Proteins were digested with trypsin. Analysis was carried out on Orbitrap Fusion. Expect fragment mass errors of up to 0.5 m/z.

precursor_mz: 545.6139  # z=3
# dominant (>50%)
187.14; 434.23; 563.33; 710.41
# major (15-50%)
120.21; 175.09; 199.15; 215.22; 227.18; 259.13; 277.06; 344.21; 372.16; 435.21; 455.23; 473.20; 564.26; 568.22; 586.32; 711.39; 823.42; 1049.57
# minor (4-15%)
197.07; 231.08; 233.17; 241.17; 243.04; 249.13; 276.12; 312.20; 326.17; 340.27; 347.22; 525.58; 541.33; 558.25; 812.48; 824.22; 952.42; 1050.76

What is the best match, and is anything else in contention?
TLEEIPELFESATR
Probability correct: 0.99

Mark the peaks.
175.09 [y1]; 276.12 [y2]; 347.22 [y3]; 434.23 [y4]; 563.33 [y5]; 710.41 [y6]; 823.42 [y7]; 952.42 [y8]; 1049.57 [y9]; 525.58 [y9^2]; 215.22 [b2]; 344.21 [b3]; 473.20 [b4]; 586.32 [b5]; 812.48 [b7]; 259.13 [y2-17]; 197.07 [b2-18]; 326.17 [b3-18]; 455.23 [b4-18]; 568.22 [b5-18]; 187.14 [a2]; 120.21 [immonium F]; 435.21 [y4 isotope]; 564.26 [y5 isotope]; 711.39 [y6 isotope]; 1050.76 [y9 isotope]

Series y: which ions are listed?
y1, y2, y3, y4, y5, y6, y7, y8 and y9.